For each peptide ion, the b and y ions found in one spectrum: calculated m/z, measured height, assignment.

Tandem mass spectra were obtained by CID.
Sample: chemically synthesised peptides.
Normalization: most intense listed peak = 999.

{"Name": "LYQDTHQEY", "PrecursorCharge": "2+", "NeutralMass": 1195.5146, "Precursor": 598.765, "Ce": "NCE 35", "ms2": [[182.081, 110, "y1"], [277.155, 390, "b2"], [311.124, 20, "y2"], [405.213, 150, "b3"], [439.182, 40, "y3"], [443.706, 60, "b7²⁺"], [460.691, 280, "y7²⁺"], [508.228, 999, "b8²⁺"], [520.240, 130, "b4"], [542.223, 200, "y8²⁺"], [576.241, 290, "y4"], [621.288, 60, "b5"], [677.289, 190, "y5"], [758.347, 110, "b6"], [792.316, 529, "y6"], [886.405, 140, "b7"], [920.374, 959, "y7"], [1015.448, 470, "b8"], [1083.438, 70, "y8"]]}

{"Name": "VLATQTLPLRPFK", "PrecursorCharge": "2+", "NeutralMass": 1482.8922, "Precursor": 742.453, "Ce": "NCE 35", "ms2": [[213.160, 10, "b2"], [284.197, 20, "b3"], [379.240, 10, "y6²⁺"], [385.245, 30, "b4"], [391.234, 90, "y3"], [486.305, 20, "y8²⁺"], [513.303, 40, "b5"], [547.335, 80, "y4"], [550.335, 30, "y9²⁺"], [595.866, 90, "b11²⁺"], [600.859, 180, "y10²⁺"], [614.351, 70, "b6"], [636.377, 310, "y11²⁺"], [660.419, 60, "y5"], [669.401, 40, "b12²⁺"], [692.919, 120, "y12²⁺"], [727.435, 80, "b7"], [757.472, 999, "y6"], [824.488, 20, "b8"], [870.556, 220, "y7"], [937.572, 20, "b9"], [971.604, 300, "y8"], [1093.673, 180, "b10"], [1099.662, 120, "y9"], [1200.710, 50, "y10"], [1271.747, 60, "y11"], [1337.794, 50, "b12"]]}

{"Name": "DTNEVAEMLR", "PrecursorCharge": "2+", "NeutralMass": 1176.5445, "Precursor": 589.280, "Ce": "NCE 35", "ms2": [[175.119, 50, "y1"], [217.082, 30, "b2"], [288.203, 120, "y2"], [331.125, 30, "b3"], [359.699, 10, "y6²⁺"], [419.243, 200, "y3"], [424.221, 20, "y7²⁺"], [460.167, 310, "b4"], [481.242, 210, "y8²⁺"], [531.766, 190, "y9²⁺"], [548.286, 360, "y4"], [559.236, 430, "b5"], [619.323, 999, "y5"], [630.273, 170, "b6"], [718.392, 609, "y6"], [759.316, 100, "b7"], [847.434, 120, "y7"], [890.356, 90, "b8"], [961.477, 140, "y8"], [1003.440, 130, "b9"]]}